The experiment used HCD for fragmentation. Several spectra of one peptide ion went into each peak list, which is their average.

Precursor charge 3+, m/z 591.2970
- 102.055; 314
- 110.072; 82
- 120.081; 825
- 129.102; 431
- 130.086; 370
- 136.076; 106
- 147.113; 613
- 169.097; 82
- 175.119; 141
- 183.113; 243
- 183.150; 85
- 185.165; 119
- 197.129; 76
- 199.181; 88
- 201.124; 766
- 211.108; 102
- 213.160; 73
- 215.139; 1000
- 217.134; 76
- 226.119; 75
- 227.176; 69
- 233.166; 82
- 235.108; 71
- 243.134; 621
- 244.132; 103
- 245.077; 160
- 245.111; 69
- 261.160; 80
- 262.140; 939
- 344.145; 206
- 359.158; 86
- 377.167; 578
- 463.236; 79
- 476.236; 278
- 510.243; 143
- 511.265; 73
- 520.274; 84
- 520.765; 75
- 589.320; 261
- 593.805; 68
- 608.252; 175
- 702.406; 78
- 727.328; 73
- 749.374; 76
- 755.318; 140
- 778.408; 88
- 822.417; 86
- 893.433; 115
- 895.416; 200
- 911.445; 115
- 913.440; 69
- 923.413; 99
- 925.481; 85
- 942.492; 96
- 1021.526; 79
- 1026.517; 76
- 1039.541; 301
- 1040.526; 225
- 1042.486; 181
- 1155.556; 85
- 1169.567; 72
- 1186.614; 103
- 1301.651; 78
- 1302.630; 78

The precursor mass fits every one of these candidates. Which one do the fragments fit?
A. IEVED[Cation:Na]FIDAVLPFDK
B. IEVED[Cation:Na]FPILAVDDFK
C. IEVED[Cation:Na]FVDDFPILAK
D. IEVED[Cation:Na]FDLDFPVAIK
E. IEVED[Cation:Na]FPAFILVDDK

Pick E, IEVED[Cation:Na]FPAFILVDDK.

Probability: 0.99
Labelled peaks: 215.139 (a(2)) | 262.140 (y(2)) | 120.081 (imm. F) | 243.134 (b(2)) | 147.113 (y(1)) | 377.167 (y(3)) | 129.102 (y(1)-H2O) | 130.086 (y(1)-NH3) | 102.055 (imm. E) | 476.236 (y(4)) | 589.320 (y(5)) | 895.416 (a(8)) | 608.252 (b(5)) | 755.318 (b(6)) | 185.165 (int. LV-CO) | 244.132 (y(2)-H2O) | 923.413 (b(8)) | 199.181 (int. IL-CO) | 359.158 (y(3)-H2O) | 233.166 (int. FI-CO) | 169.097 (int. PA) | 261.160 (int. FI) | 463.236 (int. FPAF) | 1301.651 (y(11)) | 702.406 (y(6)) | 727.328 (a(6)) | 213.160 (int. LV) | 227.176 (int. IL) | 245.111 (y(2)-NH3)